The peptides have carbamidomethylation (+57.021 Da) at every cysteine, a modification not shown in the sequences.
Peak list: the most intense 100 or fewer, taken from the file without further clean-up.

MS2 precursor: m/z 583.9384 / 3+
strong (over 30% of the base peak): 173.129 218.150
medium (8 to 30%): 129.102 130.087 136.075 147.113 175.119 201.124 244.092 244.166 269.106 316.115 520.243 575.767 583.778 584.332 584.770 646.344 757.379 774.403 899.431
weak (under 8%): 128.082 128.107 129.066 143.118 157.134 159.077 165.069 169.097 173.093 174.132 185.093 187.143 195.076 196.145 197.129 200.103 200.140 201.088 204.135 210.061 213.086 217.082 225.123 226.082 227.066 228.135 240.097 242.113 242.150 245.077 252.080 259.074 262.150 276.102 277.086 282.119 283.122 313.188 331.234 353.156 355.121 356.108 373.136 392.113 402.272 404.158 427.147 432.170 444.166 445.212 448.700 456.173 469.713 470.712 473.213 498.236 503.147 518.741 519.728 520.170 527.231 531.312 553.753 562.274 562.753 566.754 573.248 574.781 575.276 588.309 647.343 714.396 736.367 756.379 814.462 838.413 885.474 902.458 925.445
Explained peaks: y1 147.113 | y2 218.150 | y3 331.234 | y4 402.272 | y5 531.312 | y6 646.344 | y7 774.403 | y8 902.458 | b2 201.124 | b5 573.248 | y1-18 129.102 | y1-17 130.087 | y2-18 200.140 | y7-17 757.379 | a2 173.129 | DEA internal 316.115 | QDE internal 373.136 | DEM(ox) internal 392.113 | M(ox)QQ internal 404.158 | QDEM(ox) internal 520.170 | a2 isotope 174.132 | y6 isotope 647.343
Possible identities:
* SLQDEM(ox)QQQDEAIAK [0.99]
PTMs: oxidation on M6
Calculated mass: 1748.7887 Da
Precursor mass error: +2.7 ppm
Bonds covered: 10 of 14
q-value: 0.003
Protein's organism: Caenorhabditis elegans
Precursor neutral mass: 1748.793 Da

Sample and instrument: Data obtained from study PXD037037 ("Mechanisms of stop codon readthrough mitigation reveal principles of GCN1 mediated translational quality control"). Species in the dataset: Caenorhabditis elegans and Homo sapiens. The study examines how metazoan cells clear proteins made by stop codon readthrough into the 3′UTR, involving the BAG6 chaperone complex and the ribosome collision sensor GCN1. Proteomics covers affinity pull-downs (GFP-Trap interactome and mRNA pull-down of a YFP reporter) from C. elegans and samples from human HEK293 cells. Digestion was done with trypsin. The mass spectrometer used was Q Exactive HF, with HCD as the fragmentation method.